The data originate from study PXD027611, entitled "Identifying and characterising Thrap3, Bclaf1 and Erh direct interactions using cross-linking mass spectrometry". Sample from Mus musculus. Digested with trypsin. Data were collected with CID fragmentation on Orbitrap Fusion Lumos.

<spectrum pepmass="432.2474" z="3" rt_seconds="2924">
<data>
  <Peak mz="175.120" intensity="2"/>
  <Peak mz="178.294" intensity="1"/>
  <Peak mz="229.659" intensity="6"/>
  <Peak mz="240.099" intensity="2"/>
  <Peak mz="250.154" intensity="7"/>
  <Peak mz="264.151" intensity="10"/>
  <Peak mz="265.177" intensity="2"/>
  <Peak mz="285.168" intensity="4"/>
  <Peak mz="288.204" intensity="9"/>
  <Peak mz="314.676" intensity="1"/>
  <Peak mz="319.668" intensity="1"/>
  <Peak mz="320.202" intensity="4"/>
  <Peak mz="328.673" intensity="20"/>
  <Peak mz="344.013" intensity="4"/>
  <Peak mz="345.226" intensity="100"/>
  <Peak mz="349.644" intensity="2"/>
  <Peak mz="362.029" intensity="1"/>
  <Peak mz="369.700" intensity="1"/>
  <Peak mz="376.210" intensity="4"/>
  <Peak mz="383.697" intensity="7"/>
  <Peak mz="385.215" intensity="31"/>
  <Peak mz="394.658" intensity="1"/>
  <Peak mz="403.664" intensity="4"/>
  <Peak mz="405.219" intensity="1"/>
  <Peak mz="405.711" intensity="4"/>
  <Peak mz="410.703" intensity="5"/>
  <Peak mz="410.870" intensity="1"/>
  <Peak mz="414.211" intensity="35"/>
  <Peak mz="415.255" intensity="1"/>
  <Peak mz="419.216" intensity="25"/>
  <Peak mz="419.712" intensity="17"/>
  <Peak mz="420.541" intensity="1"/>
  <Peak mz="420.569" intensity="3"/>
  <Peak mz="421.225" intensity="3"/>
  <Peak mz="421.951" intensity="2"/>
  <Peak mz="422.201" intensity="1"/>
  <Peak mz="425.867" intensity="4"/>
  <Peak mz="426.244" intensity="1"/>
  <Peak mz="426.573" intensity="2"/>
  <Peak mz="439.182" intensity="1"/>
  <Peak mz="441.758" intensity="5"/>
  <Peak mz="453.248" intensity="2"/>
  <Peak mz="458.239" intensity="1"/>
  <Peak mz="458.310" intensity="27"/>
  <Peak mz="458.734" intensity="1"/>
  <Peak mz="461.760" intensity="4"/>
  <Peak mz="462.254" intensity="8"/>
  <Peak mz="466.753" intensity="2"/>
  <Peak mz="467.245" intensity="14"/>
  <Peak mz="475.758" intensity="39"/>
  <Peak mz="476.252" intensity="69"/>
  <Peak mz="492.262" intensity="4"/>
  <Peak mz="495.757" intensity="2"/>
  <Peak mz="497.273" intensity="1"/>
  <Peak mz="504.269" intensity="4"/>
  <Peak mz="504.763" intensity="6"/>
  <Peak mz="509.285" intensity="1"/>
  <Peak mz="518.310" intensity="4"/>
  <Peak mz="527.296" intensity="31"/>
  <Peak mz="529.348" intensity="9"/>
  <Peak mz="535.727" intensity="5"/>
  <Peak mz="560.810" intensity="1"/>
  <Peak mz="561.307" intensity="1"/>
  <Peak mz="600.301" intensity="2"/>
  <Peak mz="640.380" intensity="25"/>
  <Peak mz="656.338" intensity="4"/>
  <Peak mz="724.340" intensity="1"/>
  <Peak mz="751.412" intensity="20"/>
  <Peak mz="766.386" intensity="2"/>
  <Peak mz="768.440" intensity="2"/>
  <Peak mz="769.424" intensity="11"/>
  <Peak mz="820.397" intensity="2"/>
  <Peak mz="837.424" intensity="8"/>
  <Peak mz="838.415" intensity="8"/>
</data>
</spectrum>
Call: not identified